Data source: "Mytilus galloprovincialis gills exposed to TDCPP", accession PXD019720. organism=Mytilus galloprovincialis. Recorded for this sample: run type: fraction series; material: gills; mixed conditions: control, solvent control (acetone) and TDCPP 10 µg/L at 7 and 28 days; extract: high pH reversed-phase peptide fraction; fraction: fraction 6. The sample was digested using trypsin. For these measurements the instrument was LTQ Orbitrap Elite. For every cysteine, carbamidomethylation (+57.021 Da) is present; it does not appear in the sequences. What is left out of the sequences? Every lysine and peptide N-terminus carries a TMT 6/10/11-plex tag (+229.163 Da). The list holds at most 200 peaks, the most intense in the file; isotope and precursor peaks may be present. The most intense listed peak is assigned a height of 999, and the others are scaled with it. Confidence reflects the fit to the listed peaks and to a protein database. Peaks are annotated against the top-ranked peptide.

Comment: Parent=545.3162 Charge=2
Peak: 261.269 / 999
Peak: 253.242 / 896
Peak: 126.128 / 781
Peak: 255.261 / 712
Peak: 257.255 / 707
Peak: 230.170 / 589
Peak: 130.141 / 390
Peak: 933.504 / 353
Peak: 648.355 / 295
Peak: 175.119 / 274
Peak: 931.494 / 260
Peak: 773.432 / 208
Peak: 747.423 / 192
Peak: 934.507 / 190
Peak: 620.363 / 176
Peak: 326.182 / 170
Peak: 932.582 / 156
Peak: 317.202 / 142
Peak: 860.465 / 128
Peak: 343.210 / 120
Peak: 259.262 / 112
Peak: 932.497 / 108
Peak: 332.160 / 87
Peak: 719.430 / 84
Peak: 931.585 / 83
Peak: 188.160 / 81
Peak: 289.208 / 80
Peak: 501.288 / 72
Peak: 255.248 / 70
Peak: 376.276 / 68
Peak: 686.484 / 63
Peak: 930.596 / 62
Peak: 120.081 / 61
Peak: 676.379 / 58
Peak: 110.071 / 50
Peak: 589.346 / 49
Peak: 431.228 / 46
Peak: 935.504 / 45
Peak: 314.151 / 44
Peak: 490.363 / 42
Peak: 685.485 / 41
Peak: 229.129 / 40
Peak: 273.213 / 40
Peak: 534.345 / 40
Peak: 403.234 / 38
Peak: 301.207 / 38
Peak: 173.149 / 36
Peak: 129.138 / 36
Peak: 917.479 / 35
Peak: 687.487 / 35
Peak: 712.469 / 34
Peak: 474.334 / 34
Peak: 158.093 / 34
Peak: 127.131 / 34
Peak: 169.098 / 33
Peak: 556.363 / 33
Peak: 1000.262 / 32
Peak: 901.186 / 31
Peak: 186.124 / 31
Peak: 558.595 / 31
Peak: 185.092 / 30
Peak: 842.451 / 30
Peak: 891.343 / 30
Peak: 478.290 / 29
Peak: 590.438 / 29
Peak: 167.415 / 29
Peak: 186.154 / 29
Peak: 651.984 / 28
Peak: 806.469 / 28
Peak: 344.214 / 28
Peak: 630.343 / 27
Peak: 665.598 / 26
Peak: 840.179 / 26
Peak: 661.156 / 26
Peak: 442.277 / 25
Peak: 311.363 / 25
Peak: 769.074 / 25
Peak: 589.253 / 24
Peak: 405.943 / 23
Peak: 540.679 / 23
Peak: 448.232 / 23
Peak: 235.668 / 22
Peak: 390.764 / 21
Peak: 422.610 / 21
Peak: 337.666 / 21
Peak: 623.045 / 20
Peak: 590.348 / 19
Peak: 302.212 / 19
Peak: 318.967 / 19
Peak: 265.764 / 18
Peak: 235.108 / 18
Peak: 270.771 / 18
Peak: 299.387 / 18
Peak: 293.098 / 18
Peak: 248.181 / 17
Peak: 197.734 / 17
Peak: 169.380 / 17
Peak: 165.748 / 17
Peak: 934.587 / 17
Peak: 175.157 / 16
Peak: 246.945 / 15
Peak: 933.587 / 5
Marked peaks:
- y1 +R, 175.12
- y3 +PA, 343.21
- y4 +V, 442.28
- y5 +F, 589.35
- y6 +S, 676.38
- y7 +P, 773.43
- b1 +S, 317.20
- b3 +PS, 501.29
- b4 +F, 648.36
- b5 +V, 747.42
- y1-17, 158.09
- y2-17, 229.13
- y3-17, 326.18
- b4-18, 630.34
- a1, 289.21
- a4, 620.36
- a5, 719.43
- int(PSF-18), 314.15
- int(PSF), 332.16
- int(PSFV), 431.23
- F immonium, 120.08
- cleaved tag, 230.17
- tag reporter, 126.13
- tag reporter, 127.13
- tag reporter, 129.14
- tag reporter, 130.14
- y3+i, 344.21
- y5+i, 590.35
Likeliest peptide: SPSFVPAR (99%)
Formula: C47[13C]4H81N12[15N]O13
Theoretical neutral mass: 1088.6181 Da
Explained intensity: 39%
Cleavages seen: 6 of 7
Protein match: Uncharacterized protein (MGAL_10B003321, A0A8B6EQ58)
Organism: Mytilus galloprovincialis
Neutral mass: 1088.618 Da
Residues the ladder does not order: P6-A7